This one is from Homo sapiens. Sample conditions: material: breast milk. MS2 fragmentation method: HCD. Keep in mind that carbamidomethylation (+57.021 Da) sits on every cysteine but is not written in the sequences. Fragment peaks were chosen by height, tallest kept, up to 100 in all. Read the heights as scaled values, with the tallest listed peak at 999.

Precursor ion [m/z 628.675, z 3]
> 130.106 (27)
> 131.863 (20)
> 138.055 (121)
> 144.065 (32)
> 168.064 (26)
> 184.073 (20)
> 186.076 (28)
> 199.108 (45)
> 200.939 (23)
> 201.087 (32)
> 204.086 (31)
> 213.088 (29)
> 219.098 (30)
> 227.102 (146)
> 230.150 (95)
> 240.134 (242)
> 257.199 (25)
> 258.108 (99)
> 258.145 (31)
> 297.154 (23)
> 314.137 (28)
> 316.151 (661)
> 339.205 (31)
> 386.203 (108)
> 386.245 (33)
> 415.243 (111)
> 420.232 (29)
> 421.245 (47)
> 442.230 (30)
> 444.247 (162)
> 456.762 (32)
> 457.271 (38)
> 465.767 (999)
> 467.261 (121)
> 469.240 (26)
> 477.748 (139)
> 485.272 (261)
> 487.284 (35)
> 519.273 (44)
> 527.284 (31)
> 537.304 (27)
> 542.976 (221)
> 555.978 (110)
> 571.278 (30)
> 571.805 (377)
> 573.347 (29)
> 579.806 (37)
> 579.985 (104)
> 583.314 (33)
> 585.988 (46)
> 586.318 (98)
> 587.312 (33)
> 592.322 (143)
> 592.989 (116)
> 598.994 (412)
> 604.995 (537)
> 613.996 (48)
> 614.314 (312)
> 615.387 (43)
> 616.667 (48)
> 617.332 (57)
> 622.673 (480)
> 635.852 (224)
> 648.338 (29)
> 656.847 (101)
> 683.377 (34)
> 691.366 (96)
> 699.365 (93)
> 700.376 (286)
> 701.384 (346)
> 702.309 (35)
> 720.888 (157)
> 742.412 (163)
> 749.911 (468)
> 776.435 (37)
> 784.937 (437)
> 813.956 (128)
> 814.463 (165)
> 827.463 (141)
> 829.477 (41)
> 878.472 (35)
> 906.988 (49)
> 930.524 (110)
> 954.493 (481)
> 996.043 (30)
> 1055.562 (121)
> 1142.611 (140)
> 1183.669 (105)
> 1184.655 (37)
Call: AGEKVEKPDTKEKKPEA 99%
Modified residues: none
Formula: C81H138N22O29
Share of listed intensity explained: 81%
Precursor neutral mass: 1883.003 Da
Residues the ladder does not order: E16-A17
What each peak is: 199.108: int(PE-CO), 201.087: y2-H2O, 213.088: int(PD), 219.098: y2, 227.102: int(PE), 230.150: int(TK), 240.134: int(EK-H2O), 257.199: int(KK), 258.108: b3, 258.145: int(EK), 314.137: int(PDT), 316.151: y3, 386.203: b4, 415.243: y7^2, 420.232: b8^2, 442.230: int(KPDT), 444.247: y4, 456.762: y8-H2O^2, 465.767: y8^2, 467.261: b5-H2O, 469.240: b9-NH3^2, 477.748: b9^2, 485.272: b5, 487.284: int(TKEK), 519.273: b10-H2O^2, 542.976: y14^3, 571.805: y10^2, 583.314: b11-H2O^2, 585.988: y15^3, 586.318: a6, 592.322: b11^2, 604.995: y16^3, 614.314: b6, 622.673: p-H2O^3, 635.852: y11^2, 656.847: b12^2, 683.377: y6-H2O, 691.366: y12-H2O^2, 699.365: int(PDTKEK), 700.376: y12^2, 701.384: y6, 720.888: b13^2, 742.412: b7, 749.911: y13^2, 784.937: b14^2, 813.956: y14^2, 814.463: y14^2+i, 829.477: y7, 878.472: y15^2, 906.988: y16^2, 930.524: y8, 954.493: b9, 1142.611: y10